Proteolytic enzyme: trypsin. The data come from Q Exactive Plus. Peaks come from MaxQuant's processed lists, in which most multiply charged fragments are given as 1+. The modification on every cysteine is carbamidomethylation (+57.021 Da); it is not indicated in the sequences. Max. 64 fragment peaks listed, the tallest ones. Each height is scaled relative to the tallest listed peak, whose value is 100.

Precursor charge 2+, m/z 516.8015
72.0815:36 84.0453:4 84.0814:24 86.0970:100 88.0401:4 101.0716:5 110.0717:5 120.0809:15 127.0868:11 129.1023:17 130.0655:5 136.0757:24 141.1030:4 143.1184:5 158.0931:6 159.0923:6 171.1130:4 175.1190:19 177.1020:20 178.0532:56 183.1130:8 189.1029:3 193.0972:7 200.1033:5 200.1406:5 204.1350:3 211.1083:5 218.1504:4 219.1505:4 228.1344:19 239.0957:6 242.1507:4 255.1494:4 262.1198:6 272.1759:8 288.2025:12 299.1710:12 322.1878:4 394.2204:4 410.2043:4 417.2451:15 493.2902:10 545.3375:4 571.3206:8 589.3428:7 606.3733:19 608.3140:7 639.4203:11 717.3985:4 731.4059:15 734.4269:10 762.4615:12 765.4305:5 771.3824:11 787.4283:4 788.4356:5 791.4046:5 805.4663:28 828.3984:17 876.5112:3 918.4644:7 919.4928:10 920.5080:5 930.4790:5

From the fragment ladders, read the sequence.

The precursor ion (m/z 516.8015, charge 2+) has a neutral mass of 1031.588 Da.

y ions read from the C-terminal end; the starting point is water plus a proton (19.018):
y1 175.1190: +156.1012 = R
y2 322.1878: +147.0688 = F
y3 493.2902: +171.1024 = K(+43.01)
y4 606.3733: +113.0831 = L/I
y5 734.4269: +128.0536 = Q
y6 805.4663: +71.0394 = A
What is left from the last y ion to MH+: 227.13 = a gap, perhaps A + R, or L/I + N, or Q + V

Beginning at a proton (1.007), read the b ions from the N-terminus:
b2 228.1344: +227.1271 = a gap, perhaps A + R, or L/I + N, or Q + V
b3 299.1710: +71.0366 = A

So far the sequence reads <gap 227.1271>AQLK[Carbamyl]FR, with masses in place of the unread parts. Any L could be I.

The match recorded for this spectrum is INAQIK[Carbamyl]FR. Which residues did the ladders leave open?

IN accounts for the 227.1271 gap (calc. 227.127).
Total: 1031.588 Da calculated, 1031.588 Da from the precursor.

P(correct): 90%
Peak annotations:
- 84.05: Imm-Q-NH3
- 86.10: Imm-L/I
- 101.07: Imm-Q
- 120.08: Imm-F
- 158.09: y1-NH3
- 175.12: y1
- 200.14: a2
- 211.11: b2-NH3
- 228.13: b2
- 299.17: b3
- 322.19: y2
- 410.20: b4-NH3
- 493.29: y3
- 589.34: y4-NH3
- 606.37: y4
- 717.40: y5-NH3
- 734.43: y5
- 788.44: y6-NH3
- 805.47: y6